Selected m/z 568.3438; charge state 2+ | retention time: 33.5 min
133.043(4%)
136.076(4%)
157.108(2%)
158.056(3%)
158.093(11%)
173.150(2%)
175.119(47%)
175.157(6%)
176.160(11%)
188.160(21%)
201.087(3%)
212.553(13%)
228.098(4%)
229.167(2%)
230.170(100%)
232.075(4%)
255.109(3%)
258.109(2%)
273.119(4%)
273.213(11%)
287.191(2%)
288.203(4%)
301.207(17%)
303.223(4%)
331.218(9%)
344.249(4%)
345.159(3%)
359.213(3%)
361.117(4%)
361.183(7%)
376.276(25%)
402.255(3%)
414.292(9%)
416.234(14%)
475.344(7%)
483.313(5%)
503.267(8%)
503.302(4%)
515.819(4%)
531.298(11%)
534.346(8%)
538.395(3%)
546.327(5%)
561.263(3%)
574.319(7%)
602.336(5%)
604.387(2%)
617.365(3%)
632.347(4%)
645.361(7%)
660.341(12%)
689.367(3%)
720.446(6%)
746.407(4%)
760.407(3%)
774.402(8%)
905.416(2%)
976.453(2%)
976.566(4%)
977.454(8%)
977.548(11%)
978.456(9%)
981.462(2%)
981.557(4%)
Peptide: [TMT6plex]-ADSVSAK[TMT6plex] (confidence 90%)
Precursor error: +7.1 ppm
Taxon: Mus musculus
Order taken from the database: none
Interpreted peaks:
133.043(4%) ?
136.076(4%) ?
157.108(2%) ?
158.056(3%) ?
158.093(11%) ?
173.150(2%) ?
175.119(47%) ?
175.157(6%) ?
176.160(11%) ?
188.160(21%) ?
201.087(3%) ?
212.553(13%) ?
228.098(4%) ?
229.167(2%) ?
230.170(100%) cleaved tag
232.075(4%) ?
255.109(3%) ?
258.109(2%) ?
273.119(4%) ?
273.213(11%) a1
287.191(2%) ?
288.203(4%) ?
301.207(17%) b1
303.223(4%) ?
331.218(9%) ?
344.249(4%) ?
345.159(3%) ?
359.213(3%) ?
361.117(4%) ?
361.183(7%) ?
376.276(25%) y1
402.255(3%) ?
414.292(9%) ?
416.234(14%) b2
475.344(7%) ?
483.313(5%) ?
503.267(8%) b3
503.302(4%) ?
515.819(4%) ?
531.298(11%) ?
534.346(8%) y3
538.395(3%) ?
546.327(5%) ?
561.263(3%) ?
574.319(7%) ?
602.336(5%) b4
604.387(2%) ?
617.365(3%) ?
632.347(4%) ?
645.361(7%) ?
660.341(12%) ?
689.367(3%) b5
720.446(6%) y5
746.407(4%) ?
760.407(3%) b6
774.402(8%) ?
905.416(2%) ?
976.453(2%) ?
976.566(4%) ?
977.454(8%) ?
977.548(11%) ?
978.456(9%) ?
981.462(2%) ?
981.557(4%) ?

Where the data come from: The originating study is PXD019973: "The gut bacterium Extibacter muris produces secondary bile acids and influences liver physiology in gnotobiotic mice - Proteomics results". Source organism: Mus musculus. The sample: material: liver. The protease here was trypsin. Instrument | Q Exactive HF.